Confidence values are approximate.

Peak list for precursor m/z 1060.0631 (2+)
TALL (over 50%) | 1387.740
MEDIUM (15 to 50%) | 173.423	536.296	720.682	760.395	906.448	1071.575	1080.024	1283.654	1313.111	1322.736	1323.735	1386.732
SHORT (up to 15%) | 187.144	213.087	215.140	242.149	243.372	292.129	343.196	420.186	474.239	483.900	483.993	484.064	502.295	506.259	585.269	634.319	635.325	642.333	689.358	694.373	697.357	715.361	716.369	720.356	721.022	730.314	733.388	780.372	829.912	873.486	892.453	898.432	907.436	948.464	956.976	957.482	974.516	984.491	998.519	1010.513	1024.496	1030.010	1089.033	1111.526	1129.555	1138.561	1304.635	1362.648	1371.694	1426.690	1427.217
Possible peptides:
  TLQYQVPGGM[Oxidation]LSNLVNQLK	very likely
Modifications: oxidation on M10; Calculated monoisotopic mass: 2118.1143 Da; Backbone bonds with an ion: 6 of 18; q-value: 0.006; Measured neutral mass: 2118.112 Da
Assigned peaks: 187.144 a2 | 215.140 b2 | 343.196 b3 | 502.295 y4 | 506.259 b4 | 634.319 b5 | 716.369 b6-NH3 | 733.388 b6 | 1322.736 y13-CH4SO | 1323.735 y13-CH4SO M+1 | 1386.732 y13

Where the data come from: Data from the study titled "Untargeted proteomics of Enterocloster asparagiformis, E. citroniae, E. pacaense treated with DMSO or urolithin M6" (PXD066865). Experimental condition: material: cell lysate; treatment: vehicle (DMSO); time: 4 h. The proteins were cleaved with trypsin. Measurements were performed with Orbitrap Fusion as the instrument.